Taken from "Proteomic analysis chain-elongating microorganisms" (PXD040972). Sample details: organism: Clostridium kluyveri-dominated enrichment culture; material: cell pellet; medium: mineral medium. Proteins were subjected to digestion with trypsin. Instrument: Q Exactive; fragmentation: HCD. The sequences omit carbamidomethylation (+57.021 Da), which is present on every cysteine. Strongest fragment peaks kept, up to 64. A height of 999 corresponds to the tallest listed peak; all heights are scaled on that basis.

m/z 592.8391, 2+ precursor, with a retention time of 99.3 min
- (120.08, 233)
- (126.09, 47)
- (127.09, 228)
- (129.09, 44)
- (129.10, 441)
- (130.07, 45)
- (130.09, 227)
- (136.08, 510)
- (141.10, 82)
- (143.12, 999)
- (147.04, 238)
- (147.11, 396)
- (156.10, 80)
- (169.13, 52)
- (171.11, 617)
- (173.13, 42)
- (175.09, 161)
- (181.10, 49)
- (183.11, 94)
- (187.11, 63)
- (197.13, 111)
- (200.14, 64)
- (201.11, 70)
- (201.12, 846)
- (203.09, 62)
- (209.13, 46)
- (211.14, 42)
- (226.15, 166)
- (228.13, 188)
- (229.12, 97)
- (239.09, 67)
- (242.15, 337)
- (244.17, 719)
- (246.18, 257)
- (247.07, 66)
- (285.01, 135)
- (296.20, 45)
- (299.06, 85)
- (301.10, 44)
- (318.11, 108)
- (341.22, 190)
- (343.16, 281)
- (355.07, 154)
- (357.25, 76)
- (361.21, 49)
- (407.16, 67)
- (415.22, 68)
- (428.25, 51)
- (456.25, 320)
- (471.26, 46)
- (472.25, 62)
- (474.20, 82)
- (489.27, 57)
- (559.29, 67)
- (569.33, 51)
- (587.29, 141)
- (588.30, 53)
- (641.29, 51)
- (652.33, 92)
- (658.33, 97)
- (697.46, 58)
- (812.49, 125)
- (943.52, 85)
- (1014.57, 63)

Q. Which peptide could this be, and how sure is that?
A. GLAMDINLIPK (confidence 0.99)

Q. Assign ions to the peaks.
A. 129.10 y_1-H2O, 130.09 y_1-NH3, 143.12 a_2, 147.11 y_1, 171.11 b_2, 226.15 y_2-H2O, 242.15 b_3, 244.17 y_2, 318.11 int(AMD), 341.22 int(INL), 343.16 int(DIN), 357.25 y_3, 456.25 int(DINL), 474.20 int(MDIN), 697.46 y_6, 812.49 y_7, 943.52 y_8, 1014.57 y_9

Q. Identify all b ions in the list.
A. b2 and b3.

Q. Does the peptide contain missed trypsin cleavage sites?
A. Count: 0.

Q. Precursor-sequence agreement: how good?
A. With a calculated m/z of 592.8390, the error comes to +0.1 ppm.